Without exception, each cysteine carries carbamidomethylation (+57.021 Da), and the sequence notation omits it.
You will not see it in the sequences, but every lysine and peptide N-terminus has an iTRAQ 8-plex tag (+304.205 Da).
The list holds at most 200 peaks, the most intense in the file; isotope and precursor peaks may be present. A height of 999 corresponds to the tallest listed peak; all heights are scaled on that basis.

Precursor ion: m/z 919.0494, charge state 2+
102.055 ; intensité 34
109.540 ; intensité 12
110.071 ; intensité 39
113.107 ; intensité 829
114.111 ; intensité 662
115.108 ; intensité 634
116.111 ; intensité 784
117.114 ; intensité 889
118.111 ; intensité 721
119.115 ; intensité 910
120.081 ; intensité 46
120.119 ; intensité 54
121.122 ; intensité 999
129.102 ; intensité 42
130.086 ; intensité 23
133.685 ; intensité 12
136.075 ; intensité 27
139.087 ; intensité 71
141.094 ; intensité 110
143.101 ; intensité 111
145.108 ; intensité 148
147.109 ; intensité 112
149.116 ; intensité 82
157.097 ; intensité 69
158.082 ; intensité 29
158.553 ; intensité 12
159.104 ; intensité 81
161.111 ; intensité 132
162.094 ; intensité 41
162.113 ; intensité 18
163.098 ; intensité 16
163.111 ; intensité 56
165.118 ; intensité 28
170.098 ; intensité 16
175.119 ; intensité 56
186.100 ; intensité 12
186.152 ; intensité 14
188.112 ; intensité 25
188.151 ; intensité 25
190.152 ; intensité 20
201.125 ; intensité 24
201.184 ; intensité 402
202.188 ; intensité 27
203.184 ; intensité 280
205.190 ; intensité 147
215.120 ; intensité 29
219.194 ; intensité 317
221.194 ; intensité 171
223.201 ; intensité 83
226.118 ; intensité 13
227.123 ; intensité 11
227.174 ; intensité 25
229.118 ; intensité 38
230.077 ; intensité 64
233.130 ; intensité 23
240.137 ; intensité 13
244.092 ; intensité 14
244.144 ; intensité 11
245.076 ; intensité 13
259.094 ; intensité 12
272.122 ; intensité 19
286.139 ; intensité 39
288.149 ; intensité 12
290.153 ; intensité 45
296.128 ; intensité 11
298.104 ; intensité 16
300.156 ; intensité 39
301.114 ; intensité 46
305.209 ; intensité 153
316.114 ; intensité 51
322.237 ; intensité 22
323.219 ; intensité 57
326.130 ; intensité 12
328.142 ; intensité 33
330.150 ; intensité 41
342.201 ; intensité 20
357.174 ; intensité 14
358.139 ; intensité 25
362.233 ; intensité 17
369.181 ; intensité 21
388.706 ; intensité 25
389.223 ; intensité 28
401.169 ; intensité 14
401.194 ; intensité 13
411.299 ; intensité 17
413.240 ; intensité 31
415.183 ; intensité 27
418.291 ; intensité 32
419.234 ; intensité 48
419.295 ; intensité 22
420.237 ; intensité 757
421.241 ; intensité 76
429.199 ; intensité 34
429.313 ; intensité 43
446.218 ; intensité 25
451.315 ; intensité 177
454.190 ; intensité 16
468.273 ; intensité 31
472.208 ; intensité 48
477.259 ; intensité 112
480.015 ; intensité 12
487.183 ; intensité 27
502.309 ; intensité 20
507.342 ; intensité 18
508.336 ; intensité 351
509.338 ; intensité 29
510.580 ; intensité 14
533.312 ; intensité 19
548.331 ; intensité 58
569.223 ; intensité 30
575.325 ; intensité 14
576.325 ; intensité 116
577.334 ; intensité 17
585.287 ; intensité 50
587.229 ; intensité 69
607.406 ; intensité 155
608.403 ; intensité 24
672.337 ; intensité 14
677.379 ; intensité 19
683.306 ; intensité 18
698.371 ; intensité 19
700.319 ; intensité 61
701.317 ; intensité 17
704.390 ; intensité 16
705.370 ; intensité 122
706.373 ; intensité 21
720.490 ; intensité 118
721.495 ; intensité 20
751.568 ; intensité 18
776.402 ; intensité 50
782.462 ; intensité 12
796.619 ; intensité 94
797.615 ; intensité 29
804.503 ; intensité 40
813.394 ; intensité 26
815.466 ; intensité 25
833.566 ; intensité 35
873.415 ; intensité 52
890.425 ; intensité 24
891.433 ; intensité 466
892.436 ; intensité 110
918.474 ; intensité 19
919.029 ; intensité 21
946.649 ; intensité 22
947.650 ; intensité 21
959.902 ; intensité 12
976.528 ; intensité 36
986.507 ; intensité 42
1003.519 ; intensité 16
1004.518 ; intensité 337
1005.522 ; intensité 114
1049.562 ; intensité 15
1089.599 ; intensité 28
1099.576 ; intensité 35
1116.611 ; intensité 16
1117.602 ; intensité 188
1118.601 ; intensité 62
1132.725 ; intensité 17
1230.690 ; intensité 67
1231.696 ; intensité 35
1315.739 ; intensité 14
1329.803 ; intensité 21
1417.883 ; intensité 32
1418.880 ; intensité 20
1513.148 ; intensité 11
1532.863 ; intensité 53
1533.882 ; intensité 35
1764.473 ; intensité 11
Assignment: N[+0.9840]GVEADLILVGK (almost certain)
Cleavages seen: 11 of 11 | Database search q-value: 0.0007 | From protein: ATP synthase gamma chain, chloroplastic (ATPC, Q41075) | Protein's organism: Phaeodactylum tricornutum | Observed mass: 1836.084 Da | Order taken from the database: none
Fragment annotation: 102.055: immonium E, 113.107: tag reporter, 114.111: tag reporter, 115.108: tag reporter, 116.111: tag reporter, 117.114: tag reporter, 118.111: tag reporter, 119.115: tag reporter, 120.119: tag reporter, 121.122: tag reporter, 129.102: internal GV-CO, 157.097: internal GV, 227.174: internal LI, 229.118: internal VE, 286.139: internal GVE, 298.104: internal EAD-H2O, 300.156: internal VEA, 305.209: intact tag, 316.114: internal EAD, 342.201: internal DLI, 357.174: internal GVEA, 413.240: internal ADLI, 415.183: internal VEAD, 420.237: b1+, 421.241: b1+ M+1, 429.199: internal EADL, 451.315: y1+, 477.259: b2+, 508.336: y2+, 509.338: y2+ M+1, 548.331: a3+, 576.325: b3+, 577.334: b3+ M+1, 607.406: y3+, 677.379: a4+, 705.370: b4+, 706.373: b4+ M+1, 720.490: y4+, 721.495: y4+ M+1, 776.402: b5+, 833.566: y5+, 873.415: b6-H2O+, 891.433: b6+, 892.436: b6+ M+1, 946.649: y6+, 947.650: y6+ M+1, 976.528: a7+, 986.507: b7-H2O+, 1004.518: b7+, 1005.522: b7+ M+1, 1089.599: a8+, 1099.576: b8-H2O+, 1117.602: b8+, 1118.601: b8+ M+1, 1132.725: y8+, 1230.690: b9+, 1231.696: b9+ M+1

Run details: Organism(s): Phaeodactylum tricornutum. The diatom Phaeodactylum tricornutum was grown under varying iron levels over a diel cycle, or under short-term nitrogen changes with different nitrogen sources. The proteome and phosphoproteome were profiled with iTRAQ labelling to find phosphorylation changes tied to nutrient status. The enzyme used for digestion was trypsin. MS used: LTQ Orbitrap Velos.